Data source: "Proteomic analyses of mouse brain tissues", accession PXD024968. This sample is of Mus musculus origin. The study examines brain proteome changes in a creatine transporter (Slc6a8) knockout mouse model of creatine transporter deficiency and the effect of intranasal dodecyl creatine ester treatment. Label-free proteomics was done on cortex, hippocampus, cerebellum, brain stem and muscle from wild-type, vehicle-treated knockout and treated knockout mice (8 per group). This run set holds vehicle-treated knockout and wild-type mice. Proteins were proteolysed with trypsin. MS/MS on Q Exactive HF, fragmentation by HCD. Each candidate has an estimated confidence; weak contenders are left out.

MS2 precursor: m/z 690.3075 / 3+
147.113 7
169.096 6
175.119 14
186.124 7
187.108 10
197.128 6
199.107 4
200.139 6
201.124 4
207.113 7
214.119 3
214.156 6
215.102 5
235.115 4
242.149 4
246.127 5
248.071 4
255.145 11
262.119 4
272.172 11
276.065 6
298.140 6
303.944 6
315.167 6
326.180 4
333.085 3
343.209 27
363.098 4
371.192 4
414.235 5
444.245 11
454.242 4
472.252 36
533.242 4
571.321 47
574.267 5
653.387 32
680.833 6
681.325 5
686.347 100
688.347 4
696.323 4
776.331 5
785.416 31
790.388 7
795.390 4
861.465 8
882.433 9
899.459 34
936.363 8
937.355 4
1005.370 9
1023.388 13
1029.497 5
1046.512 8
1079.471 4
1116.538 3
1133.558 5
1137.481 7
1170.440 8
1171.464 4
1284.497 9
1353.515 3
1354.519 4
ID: AKDVC[+57.0215]DSC[+57.0215]SFNVDVEAPR
Estimated probability: 0.99
Chemical formula: C84H133N25O32S2; Monoisotopic mass: 2067.8990 Da; Error: +0.8 ppm; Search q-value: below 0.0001; Precursor neutral mass: 2067.901 Da
Labelled peaks: 686.347 y6 | 571.321 y5 | 472.252 y4 | 899.459 y8 | 785.416 y7 | 343.209 y3 | 175.119 y1 | 1023.388 b9 | 272.172 y2 | 255.145 y2-NH3 | 187.108 DV-CO internal | 1284.497 b11 | 1005.370 b9-H2O | 882.433 y8-NH3 | 936.363 b8 | 186.124 NV-CO internal | 298.140 b3-NH3 | 315.167 b3 | 276.065 C[+57.0215]D internal | 200.139 b2 | 169.096 AP internal | 414.235 b4 | 574.267 b5 | 776.331 b7 | 215.102 DV internal | 1029.497 y9-NH3 | 1133.558 y10 | 454.242 y4-H2O | 262.119 FN internal | 199.107 b4-NH3(2+) | 326.180 y3-NH3 | 248.071 SC[+57.0215] internal | 363.098 C[+57.0215]DS internal | 1116.538 y10-NH3 | 214.119 NV internal